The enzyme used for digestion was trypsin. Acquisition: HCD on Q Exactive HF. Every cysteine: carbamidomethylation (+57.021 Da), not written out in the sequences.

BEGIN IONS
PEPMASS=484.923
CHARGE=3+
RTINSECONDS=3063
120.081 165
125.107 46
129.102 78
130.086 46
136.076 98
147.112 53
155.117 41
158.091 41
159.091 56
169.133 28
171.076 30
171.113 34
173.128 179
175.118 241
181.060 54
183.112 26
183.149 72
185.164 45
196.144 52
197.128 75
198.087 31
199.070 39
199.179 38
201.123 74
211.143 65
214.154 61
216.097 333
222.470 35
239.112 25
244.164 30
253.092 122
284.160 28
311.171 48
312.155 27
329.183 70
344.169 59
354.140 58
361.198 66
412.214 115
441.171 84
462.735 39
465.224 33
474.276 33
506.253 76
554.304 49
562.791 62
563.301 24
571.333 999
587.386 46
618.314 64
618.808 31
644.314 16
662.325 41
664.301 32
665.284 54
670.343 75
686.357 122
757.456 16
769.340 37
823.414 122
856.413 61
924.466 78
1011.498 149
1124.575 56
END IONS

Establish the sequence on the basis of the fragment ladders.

A precursor at m/z 484.923 with charge 3+ means a neutral mass of 1451.747 Da.

y-ion ladder, read starting at the C-terminus, from H2O plus a proton (19.018):
y1 175.118: +156.100 = R
y2 361.198: +186.080 = W
y3 474.276: +113.078 = L/I
y4 571.333: +97.057 = P
y5 686.357: +115.024 = D
y6 823.414: +137.057 = H
y7 924.466: +101.052 = T
y8 1011.498: +87.032 = S
y9 1124.575: +113.077 = L/I
Remainder from the last y ion to MH+: 328.18 = a gap, not read here

b-ion series, N-terminus onward, starting at 1.007 (a proton):
b2 201.123: +200.116 = a gap (could be L/I + S, or T + V, in either order)
b3 329.183: +128.060 = Q

Partial sequence: {200.116}QLSTHDPLWR. L = Leu or Ile.

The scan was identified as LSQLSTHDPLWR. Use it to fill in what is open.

- LS: calculated 200.116, observed 200.116
Peptide mass: 1451.752 Da (calculated).

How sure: secure, 99%
Explained peaks:
- 175.118: y1+
- 361.198: y2+
- 474.276: y3+
- 571.333: y4+
- 686.357: y5+
- 823.414: y6+
- 412.214: y6++
- 924.466: y7+
- 462.735: y7++
- 1011.498: y8+
- 506.253: y8++
- 1124.575: y9+
- 562.791: y9++
- 670.343: y11++
- 201.123: b2+
- 329.183: b3+
- 158.091: y1-NH3+
- 344.169: y2-NH3+
- 554.304: y4-NH3+
- 618.314: y10-NH3++
- 183.112: b2-H2O+
- 311.171: b3-H2O+
- 312.155: b3-NH3+
- 173.128: a2+
- 183.149: internal-PL-CO
- 198.087: internal-SQ-H2O
- 211.143: internal-PL
- 216.097: internal-SQ
- 239.112: internal-TH
- 253.092: internal-HD
- 354.140: internal-THD
- 441.171: internal-STHD
- 159.091: immonium W